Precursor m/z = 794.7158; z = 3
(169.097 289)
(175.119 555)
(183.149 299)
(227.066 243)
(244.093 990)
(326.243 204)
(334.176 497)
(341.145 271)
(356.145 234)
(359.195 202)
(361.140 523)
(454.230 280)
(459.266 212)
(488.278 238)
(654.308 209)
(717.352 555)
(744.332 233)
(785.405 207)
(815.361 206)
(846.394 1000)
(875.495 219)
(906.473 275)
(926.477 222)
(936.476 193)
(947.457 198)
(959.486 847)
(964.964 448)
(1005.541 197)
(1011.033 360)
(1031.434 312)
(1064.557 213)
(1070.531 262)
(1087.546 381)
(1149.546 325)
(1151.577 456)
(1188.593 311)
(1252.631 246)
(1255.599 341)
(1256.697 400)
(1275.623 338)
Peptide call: DQPLPEELNASTQLENDALER
Conf.: 99%
Could also be: none in contention
Modified residues: none
Elemental formula: C99H160N28O40
Precursor error: -3.8 ppm
Backbone bonds with an ion: 11 of 20
Measured neutral mass: 2381.126 Da
Peaks accounted for: y7 at 846.394, b2 at 244.093, y8 at 959.486, y1 at 175.119, y6 at 717.352, y17²⁺ at 964.964, y9 at 1087.546, y11 at 1275.623, y10 at 1188.593, b4 at 454.230, b3 at 341.145, b2-NH3 at 227.066, y4 at 488.278, int(PEE) at 356.145, int(PEELNA) at 654.308

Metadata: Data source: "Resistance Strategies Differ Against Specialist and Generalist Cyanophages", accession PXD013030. Experimental condition: organism: Synechococcus; treatment: cyanophage infection. Protease: trypsin. Spectra from Q Exactive, fragmentation method HCD.